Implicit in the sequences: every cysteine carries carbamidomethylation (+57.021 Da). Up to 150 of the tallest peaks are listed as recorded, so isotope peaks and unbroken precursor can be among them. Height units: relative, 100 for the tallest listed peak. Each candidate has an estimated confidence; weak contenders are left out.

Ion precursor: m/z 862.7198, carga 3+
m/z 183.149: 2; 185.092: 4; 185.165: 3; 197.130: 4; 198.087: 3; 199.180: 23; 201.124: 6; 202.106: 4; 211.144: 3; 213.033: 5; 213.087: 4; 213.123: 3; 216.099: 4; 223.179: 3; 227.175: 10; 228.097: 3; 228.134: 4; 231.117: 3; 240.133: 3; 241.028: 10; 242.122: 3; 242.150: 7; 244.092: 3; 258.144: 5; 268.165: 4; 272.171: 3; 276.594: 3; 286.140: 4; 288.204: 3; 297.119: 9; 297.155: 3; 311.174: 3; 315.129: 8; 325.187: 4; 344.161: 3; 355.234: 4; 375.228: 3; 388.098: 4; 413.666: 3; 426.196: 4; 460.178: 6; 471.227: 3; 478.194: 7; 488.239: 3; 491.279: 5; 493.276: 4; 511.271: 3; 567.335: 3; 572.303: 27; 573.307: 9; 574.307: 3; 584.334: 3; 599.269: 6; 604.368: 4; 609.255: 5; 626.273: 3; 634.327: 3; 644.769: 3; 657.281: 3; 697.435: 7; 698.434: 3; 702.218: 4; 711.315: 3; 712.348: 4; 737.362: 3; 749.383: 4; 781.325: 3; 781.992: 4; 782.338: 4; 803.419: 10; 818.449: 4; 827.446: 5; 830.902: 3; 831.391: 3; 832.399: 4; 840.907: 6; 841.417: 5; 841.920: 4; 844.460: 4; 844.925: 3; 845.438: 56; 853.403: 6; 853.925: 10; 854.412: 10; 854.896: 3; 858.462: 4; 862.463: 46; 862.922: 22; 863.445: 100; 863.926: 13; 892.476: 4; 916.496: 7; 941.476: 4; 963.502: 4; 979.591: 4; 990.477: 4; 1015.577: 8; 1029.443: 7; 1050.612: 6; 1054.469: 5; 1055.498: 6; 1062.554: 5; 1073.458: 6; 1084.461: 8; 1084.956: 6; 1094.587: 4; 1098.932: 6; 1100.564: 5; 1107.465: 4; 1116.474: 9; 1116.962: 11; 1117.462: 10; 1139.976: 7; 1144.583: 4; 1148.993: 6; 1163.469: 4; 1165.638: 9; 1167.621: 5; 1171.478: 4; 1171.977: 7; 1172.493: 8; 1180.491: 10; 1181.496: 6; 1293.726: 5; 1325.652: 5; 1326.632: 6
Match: unassigned
Neutral mass: 2585.138 Da

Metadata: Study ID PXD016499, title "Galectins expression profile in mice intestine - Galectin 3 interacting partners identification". Source organism: Mus musculus. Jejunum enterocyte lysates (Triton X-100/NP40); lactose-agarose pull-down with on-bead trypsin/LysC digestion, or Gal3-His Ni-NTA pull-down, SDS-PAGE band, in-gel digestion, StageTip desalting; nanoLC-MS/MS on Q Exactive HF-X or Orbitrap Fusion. Experimental condition: strain: C57BL/6; material: jejunum enterocytes. The protease used was trypsin. MS/MS fragmentation: HCD.